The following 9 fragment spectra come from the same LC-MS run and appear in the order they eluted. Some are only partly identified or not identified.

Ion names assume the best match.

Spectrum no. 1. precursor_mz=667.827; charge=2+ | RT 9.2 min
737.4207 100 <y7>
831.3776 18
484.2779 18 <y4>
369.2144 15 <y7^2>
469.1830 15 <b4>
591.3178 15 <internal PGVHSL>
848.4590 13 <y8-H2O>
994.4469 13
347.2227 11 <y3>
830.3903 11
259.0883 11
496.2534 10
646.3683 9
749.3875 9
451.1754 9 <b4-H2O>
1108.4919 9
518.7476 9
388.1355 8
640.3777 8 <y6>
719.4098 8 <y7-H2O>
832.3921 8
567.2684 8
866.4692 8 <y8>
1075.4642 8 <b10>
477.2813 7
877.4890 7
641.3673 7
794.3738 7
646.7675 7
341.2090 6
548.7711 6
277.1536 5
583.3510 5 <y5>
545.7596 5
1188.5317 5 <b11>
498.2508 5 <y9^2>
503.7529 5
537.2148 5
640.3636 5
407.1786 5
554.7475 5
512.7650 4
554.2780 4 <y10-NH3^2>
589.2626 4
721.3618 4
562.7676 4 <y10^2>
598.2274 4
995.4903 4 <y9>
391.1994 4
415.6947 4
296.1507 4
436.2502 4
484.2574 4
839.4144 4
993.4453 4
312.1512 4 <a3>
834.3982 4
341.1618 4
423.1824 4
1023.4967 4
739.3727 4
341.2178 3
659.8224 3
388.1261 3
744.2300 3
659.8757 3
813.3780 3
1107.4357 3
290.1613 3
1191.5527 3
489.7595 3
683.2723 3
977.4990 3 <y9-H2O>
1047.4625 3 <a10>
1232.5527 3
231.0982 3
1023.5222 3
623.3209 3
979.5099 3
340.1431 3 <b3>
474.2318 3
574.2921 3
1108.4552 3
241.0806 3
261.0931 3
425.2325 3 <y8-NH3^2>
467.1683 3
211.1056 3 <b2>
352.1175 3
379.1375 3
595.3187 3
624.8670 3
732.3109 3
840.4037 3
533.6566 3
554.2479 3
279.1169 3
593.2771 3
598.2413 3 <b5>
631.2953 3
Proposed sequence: E[Dehydrated]VEEEPGVHSLK
Estimated probability: 70%
Next best: EVE[Dehydrated]EEPGVHSLK, probability 15%; EVEE[Dehydrated]EPGVHSLK, probability 5%
Same sequence; the site is what is uncertain.

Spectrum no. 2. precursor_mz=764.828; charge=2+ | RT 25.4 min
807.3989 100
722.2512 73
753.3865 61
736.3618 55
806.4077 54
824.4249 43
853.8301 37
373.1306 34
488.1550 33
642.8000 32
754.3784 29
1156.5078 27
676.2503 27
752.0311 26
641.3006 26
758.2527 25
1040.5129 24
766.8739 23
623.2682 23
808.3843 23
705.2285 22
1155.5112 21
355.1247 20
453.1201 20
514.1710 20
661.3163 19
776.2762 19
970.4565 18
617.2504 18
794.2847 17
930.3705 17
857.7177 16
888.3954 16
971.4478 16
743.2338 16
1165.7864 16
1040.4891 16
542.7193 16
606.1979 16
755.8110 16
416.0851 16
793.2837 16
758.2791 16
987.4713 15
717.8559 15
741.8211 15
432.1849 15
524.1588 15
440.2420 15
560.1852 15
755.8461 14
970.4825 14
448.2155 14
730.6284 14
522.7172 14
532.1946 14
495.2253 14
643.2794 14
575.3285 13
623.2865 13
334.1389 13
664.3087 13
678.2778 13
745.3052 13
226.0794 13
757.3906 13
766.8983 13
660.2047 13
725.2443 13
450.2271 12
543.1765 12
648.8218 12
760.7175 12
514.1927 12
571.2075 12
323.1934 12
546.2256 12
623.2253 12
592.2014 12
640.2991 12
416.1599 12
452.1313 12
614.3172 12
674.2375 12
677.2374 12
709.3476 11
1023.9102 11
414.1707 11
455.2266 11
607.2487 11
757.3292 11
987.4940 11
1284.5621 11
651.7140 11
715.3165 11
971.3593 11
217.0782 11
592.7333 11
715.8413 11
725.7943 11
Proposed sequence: none found

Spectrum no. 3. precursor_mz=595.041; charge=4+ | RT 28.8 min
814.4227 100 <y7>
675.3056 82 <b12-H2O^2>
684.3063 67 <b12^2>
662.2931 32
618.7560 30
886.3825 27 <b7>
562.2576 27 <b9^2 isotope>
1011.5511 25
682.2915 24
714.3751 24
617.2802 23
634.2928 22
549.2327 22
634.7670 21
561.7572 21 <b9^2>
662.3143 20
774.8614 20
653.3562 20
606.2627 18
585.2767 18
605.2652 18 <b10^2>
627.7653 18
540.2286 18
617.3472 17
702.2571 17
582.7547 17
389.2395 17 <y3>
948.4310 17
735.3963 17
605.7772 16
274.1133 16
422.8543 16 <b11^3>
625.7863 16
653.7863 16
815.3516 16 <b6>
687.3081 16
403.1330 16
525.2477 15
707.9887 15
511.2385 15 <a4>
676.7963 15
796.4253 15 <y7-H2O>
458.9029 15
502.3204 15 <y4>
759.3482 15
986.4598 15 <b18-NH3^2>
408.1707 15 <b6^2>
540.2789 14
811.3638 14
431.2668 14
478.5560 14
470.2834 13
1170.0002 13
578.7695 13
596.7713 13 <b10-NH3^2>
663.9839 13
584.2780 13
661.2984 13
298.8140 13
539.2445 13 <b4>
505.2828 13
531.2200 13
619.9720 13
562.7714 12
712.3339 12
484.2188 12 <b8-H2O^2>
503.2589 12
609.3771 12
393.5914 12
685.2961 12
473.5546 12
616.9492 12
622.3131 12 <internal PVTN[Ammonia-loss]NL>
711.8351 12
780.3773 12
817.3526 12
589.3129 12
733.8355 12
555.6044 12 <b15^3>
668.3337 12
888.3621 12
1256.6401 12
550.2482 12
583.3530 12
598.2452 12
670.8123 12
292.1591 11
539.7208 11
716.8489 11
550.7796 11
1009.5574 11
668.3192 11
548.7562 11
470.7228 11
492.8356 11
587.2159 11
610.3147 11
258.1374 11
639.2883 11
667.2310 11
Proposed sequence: LC[Carbamidomethyl]QHFEAVHSGTPVTN[Ammonia-loss]NLLEK
Estimated probability: 35%
Next best: LC[Carbamidomethyl]QHFEAVHSGTPVTNN[Ammonia-loss]LLEK, probability 35%; anything else, probability 30%
Same sequence; the site is what is uncertain.

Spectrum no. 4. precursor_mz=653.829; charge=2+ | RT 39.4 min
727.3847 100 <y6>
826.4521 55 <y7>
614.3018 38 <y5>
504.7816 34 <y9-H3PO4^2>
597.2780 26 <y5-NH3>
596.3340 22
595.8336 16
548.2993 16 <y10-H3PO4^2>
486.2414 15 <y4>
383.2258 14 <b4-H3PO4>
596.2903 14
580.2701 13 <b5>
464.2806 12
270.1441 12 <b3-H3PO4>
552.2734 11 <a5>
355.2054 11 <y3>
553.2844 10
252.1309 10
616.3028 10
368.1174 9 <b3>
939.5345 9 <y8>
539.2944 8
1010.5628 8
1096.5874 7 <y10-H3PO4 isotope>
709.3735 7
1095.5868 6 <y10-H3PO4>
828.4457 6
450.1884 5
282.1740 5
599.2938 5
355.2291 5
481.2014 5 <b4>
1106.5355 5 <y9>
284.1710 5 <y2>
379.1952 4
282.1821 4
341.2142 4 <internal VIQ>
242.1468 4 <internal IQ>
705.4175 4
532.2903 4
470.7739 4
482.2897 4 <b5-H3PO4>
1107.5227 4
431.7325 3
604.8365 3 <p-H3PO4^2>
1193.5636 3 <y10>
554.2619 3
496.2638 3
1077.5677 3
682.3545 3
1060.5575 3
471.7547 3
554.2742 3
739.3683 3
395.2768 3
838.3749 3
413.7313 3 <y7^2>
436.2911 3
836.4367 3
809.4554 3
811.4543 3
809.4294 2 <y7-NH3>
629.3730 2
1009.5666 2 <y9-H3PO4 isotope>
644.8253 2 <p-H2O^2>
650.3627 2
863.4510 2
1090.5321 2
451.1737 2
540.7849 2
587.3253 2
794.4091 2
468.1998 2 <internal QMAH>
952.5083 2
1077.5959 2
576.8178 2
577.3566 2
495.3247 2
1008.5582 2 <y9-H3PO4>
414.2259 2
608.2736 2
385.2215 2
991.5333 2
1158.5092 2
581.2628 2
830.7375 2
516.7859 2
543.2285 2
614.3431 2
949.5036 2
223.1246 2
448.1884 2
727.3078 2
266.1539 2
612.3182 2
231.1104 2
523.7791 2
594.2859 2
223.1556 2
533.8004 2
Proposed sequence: LSS[Phospho]LVIQMAHK
Estimated probability: 98%
Next best: n/a
PTMs: phosphorylation on S3
Calculated mass: 1305.6516 Da
Share of listed intensity explained: 60%
Bonds covered: 9 of 10

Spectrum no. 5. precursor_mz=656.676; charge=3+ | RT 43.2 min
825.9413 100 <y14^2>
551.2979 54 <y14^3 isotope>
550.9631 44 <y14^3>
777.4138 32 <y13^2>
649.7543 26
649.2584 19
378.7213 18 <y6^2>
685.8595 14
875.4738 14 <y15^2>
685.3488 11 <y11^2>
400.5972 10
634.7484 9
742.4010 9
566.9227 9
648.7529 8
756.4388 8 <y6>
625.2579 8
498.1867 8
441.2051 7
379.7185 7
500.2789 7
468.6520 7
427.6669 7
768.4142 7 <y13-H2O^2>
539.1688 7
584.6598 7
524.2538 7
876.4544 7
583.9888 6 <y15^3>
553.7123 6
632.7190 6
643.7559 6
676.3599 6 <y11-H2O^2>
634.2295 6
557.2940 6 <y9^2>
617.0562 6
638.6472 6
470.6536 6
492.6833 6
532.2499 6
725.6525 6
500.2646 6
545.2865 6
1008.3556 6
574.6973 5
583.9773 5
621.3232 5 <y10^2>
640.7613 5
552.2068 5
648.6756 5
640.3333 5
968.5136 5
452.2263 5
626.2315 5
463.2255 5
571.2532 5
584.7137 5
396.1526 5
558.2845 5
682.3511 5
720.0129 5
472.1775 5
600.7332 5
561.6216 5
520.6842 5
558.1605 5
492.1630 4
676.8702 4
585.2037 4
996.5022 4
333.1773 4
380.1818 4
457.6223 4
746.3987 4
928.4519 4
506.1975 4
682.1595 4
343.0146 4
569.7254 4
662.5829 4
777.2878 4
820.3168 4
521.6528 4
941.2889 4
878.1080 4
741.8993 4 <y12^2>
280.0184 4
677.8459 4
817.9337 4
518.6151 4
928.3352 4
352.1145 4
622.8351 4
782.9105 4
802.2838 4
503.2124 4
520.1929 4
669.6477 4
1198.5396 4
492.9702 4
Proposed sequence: SMVPALQQELDSRPQLR
Estimated probability: 90%
Next best: n/a
PTMs: none
Calculated mass: 1967.0258 Da
Share of listed intensity explained: 39%
Bonds covered: 8 of 16
Termini: one end was not made by the enzyme

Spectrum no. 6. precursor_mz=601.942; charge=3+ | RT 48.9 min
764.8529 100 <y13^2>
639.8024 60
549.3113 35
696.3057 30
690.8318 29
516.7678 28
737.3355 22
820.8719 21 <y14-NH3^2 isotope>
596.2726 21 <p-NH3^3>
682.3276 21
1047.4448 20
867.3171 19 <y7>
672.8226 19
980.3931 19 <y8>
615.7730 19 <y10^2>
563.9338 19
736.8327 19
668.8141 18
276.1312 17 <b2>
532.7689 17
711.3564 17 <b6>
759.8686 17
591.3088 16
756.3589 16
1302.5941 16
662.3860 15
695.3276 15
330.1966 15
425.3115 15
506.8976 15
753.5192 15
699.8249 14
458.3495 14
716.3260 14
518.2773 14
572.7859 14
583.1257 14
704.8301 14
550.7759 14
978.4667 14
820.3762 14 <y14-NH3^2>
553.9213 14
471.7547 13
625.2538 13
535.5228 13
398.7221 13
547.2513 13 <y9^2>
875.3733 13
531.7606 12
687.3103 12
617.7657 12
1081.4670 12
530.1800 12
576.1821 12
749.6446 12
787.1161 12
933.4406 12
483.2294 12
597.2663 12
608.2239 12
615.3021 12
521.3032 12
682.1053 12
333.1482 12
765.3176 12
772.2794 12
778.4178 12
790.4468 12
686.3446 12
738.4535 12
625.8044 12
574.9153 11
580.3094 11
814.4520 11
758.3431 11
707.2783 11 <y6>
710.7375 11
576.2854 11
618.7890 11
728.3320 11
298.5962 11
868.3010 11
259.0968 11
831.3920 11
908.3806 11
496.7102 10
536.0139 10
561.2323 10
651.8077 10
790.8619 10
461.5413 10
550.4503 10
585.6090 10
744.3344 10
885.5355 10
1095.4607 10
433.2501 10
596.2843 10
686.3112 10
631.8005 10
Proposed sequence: FQGLQHLLC[Carbamidomethyl]THMSTM
Estimated probability: 90%
Next best: n/a
PTMs: carbamidomethylation on C9
Calculated mass: 1802.8266 Da
Share of listed intensity explained: 18%
Bonds covered: 6 of 14
Termini: one end was not made by the enzyme

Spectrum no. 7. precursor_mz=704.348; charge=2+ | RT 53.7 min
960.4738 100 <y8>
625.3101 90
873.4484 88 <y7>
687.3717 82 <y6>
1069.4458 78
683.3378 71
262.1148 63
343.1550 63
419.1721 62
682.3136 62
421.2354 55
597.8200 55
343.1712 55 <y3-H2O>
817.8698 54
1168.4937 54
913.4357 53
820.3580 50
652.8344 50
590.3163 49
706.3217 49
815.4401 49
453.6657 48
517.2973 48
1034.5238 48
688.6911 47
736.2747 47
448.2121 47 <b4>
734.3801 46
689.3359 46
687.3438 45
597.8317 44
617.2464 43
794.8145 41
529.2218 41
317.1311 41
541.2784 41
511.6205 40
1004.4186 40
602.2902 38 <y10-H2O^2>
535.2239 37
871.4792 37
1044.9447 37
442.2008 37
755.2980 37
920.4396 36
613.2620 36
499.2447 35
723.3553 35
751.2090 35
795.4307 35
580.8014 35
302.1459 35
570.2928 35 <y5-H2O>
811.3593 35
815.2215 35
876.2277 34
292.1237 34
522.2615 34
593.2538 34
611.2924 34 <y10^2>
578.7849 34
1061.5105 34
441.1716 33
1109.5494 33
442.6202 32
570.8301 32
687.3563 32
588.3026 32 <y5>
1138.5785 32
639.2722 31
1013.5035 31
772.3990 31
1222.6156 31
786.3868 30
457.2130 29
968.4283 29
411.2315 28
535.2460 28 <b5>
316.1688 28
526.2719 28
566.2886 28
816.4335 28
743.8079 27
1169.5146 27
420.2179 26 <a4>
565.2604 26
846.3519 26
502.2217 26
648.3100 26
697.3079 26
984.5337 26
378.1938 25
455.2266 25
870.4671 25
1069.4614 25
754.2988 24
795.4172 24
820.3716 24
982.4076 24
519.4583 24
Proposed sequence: SVNFSWVNLGER
Estimated probability: 65%
Next best: anything else, probability 35%

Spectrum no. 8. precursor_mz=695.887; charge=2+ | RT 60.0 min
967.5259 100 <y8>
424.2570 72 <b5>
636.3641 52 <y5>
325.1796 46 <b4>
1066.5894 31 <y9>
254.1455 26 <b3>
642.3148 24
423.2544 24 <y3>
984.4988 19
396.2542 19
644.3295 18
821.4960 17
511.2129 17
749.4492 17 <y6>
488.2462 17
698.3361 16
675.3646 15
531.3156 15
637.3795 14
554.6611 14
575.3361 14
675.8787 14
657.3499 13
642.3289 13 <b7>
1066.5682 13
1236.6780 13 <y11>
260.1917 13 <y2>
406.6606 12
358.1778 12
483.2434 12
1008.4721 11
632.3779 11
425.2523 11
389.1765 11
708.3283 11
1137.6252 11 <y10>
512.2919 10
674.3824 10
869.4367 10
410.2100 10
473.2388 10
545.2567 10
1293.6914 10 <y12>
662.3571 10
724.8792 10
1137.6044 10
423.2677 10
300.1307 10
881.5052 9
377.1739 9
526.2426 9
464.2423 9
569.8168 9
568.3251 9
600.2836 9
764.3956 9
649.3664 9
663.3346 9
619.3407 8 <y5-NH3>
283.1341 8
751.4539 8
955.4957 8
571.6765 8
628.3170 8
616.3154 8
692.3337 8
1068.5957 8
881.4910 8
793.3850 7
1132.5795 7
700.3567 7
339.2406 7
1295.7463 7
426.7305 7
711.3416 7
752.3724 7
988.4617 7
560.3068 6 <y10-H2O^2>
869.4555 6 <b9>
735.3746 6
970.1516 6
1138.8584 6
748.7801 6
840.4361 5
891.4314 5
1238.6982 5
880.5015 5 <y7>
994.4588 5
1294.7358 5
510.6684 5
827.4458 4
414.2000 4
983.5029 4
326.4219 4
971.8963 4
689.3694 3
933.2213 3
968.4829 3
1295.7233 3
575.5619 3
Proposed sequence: PGVAVSMLNVYLK
Estimated probability: 99%
Next best: n/a
PTMs: none
Calculated mass: 1389.7690 Da
Share of listed intensity explained: 37%
Bonds covered: 11 of 12
Termini: one end was not made by the enzyme

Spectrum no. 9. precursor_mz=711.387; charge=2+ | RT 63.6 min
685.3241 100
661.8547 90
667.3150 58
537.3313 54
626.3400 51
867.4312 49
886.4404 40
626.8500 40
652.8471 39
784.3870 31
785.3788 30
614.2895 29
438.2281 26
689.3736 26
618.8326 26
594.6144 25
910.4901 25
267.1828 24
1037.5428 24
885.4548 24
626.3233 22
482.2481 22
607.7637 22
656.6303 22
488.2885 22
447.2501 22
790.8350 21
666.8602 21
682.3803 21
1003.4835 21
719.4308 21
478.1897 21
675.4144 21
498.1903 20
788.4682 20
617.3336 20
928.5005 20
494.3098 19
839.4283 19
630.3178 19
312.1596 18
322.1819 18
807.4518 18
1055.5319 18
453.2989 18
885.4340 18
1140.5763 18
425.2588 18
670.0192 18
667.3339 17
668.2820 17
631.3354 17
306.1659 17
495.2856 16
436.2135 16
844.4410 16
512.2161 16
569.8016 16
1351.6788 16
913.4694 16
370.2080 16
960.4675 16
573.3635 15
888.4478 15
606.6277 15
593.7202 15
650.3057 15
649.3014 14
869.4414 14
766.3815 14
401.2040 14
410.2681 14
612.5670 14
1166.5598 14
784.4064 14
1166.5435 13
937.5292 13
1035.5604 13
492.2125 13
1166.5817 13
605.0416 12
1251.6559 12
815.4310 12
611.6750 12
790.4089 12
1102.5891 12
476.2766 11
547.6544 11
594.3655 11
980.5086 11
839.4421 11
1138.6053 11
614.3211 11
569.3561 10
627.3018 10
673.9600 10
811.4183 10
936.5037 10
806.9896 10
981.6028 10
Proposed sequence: unknown

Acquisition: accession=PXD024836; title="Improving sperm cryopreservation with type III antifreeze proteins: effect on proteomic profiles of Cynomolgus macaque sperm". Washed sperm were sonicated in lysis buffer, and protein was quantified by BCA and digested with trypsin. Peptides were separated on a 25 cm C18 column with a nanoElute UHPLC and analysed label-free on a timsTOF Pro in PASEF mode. The sample: organism: Macaca fascicularis; material: sperm. For digestion, trypsin was used. Instrument | timsTOF Pro.